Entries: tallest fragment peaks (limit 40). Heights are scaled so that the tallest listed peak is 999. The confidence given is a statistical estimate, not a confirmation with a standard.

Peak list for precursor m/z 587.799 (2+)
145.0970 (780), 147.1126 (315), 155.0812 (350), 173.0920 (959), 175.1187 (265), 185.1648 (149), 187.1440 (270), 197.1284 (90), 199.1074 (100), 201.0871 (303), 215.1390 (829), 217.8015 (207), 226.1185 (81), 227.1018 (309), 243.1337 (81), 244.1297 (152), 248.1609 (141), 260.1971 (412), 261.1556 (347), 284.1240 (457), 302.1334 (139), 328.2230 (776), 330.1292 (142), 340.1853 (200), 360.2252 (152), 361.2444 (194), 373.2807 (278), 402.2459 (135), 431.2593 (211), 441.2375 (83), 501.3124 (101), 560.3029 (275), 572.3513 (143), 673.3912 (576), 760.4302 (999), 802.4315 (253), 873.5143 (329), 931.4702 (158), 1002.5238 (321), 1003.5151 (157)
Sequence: TAAEEIEAVGGK
Reliability: secure
Chemical formula: C49H83N13O20
Organism: Homo sapiens
Measured neutral mass: 1173.583 Da
Cleavage: one end was not made by the enzyme
Order not fixed by the main ion series: T1-A2
Fragment matches:
145.0970 780 a2
147.1126 315 y1
155.0812 350 b2-H2O
173.0920 959 b2
175.1187 265 ?
185.1648 149 ?
187.1440 270 ?
197.1284 90 ?
199.1074 100 ?
201.0871 303 AE internal
215.1390 829 EI-CO internal
217.8015 207 ?
226.1185 81 b3-H2O
227.1018 309 ?
243.1337 81 EI internal
244.1297 152 b3
248.1609 141 ?
260.1971 412 ?
261.1556 347 y3
284.1240 457 ?
302.1334 139 ?
328.2230 776 ?
330.1292 142 AEE internal
340.1853 200 ?
360.2252 152 y4
361.2444 194 ?
373.2807 278 ?
402.2459 135 ?
431.2593 211 y5
441.2375 83 ?
501.3124 101 ?
560.3029 275 y6
572.3513 143 ?
673.3912 576 y7
760.4302 999 ?
802.4315 253 y8
873.5143 329 ?
931.4702 158 y9
1002.5238 321 y10
1003.5151 157 ?

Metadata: Sample origin: Homo sapiens. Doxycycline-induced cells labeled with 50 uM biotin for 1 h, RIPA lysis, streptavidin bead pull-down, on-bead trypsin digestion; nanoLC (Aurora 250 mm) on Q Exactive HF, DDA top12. Sample details: material: cells; extract: streptavidin pull-down of biotinylated proteins. Protease: trypsin. Acquisition instrument: Q Exactive HF. Fragment peaks have been charge-reduced to 1+ wherever their charge could be determined.